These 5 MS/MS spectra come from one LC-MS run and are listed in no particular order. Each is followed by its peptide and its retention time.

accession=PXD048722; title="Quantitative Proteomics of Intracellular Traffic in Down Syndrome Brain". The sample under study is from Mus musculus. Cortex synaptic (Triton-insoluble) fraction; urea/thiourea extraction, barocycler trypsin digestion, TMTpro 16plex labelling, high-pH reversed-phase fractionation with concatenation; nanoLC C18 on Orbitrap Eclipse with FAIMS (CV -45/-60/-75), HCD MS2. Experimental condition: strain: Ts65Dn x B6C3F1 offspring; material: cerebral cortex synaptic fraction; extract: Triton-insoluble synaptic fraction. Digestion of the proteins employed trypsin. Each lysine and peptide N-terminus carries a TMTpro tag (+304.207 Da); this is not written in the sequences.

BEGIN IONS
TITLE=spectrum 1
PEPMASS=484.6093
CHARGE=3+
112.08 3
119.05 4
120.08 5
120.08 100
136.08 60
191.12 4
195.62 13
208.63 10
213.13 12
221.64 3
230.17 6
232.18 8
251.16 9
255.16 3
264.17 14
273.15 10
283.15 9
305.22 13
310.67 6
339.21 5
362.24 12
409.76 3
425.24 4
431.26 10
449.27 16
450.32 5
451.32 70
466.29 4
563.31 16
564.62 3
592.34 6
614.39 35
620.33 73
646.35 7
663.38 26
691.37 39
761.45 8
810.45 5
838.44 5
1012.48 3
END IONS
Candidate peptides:
1. GSNGAFYK | 99%
Identified fragments: 120.08 [immonium F], 620.33 [b4], 451.32 [y1], 136.08 [immonium Y], 691.37 [b5], 614.39 [y2], 663.38 [a5], 449.27 [b2], 563.31 [b3], 305.22 [tag ion], 362.24 [b1], 431.26 [b2-H2O], 761.45 [y3], 592.34 [a4], 810.45 [a6], 838.44 [b6]
Recorded at 84.3 min

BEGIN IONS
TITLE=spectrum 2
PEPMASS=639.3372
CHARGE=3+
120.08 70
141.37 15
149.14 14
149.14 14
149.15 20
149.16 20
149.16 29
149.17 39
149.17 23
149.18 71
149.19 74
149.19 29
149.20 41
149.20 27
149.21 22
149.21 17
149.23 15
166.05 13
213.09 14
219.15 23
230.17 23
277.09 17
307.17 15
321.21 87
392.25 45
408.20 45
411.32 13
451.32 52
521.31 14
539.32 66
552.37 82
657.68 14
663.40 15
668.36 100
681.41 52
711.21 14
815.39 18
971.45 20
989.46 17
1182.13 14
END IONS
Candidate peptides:
1. SFEM[Oxidation]SSFVETK | 99%
Identified fragments: 668.36 [b3], 552.37 [y2], 120.08 [immonium F], 539.32 [b2], 681.41 [y3], 451.32 [y1], 392.25 [b1], 971.45 [b6-H2O], 815.39 [b4], 277.09 [int(EM[Oxidation])], 989.46 [b6], 663.40 [y3-H2O], 521.31 [b2-H2O]
Recorded at 119.9 min

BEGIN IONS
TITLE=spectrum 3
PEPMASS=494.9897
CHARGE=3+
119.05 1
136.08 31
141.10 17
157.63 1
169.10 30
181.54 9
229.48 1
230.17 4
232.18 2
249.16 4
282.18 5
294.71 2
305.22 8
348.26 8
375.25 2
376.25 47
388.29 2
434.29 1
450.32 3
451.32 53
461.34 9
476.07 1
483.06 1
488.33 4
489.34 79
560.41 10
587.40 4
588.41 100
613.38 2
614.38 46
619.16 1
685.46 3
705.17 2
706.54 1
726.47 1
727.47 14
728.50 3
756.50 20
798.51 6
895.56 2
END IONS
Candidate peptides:
1. ALVPALYK | 99%
Identified fragments: 588.41 [b3], 489.34 [b2], 451.32 [y1], 376.25 [b1], 614.38 [y2], 136.08 [immonium Y], 169.10 [int(PA)], 756.50 [b5], 141.10 [int(PA-CO)], 727.47 [y3], 560.41 [a3], 461.34 [a2], 348.26 [a1], 305.22 [tag ion], 798.51 [y4], 282.18 [int(PAL)], 728.50 [a5], 685.46 [b4], 895.56 [y5], 434.29 [y1-NH3]
Recorded at 154.3 min

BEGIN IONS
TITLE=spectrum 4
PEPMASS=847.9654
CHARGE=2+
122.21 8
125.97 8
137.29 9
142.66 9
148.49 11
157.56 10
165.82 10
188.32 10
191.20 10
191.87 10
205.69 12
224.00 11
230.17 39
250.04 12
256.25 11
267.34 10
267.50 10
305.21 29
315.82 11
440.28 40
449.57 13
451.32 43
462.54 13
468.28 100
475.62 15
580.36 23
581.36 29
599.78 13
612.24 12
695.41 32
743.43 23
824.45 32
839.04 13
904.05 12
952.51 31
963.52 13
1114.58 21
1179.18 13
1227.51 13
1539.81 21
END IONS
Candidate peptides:
1. YINEQYEK | 99%
Identified fragments: 468.28 [b1], 451.32 [y1], 440.28 [a1], 824.45 [b4], 695.41 [b3], 952.51 [b5], 581.36 [b2], 305.21 [tag ion], 743.43 [y3], 580.36 [y2], 1114.58 [y6]
Recorded at 91.3 min

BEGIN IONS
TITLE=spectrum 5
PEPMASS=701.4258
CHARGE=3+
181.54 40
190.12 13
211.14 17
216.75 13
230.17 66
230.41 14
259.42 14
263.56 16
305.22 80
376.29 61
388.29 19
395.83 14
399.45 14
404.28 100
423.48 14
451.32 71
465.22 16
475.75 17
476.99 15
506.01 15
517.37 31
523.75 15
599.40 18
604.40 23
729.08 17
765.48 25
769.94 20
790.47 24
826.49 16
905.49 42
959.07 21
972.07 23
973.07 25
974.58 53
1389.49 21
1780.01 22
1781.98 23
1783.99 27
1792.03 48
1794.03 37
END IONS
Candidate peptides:
1. VLSGEDKSNIK | 99%
Identified fragments: 404.28 [b1], 305.22 [tag ion], 451.32 [y1], 376.29 [a1], 905.49 [b6], 517.37 [b2], 765.48 [y4], 790.47 [b5], 604.40 [b3], 769.94 [b9^2], 599.40 [y5^2], 826.49 [b10^2]
Recorded at 98.8 min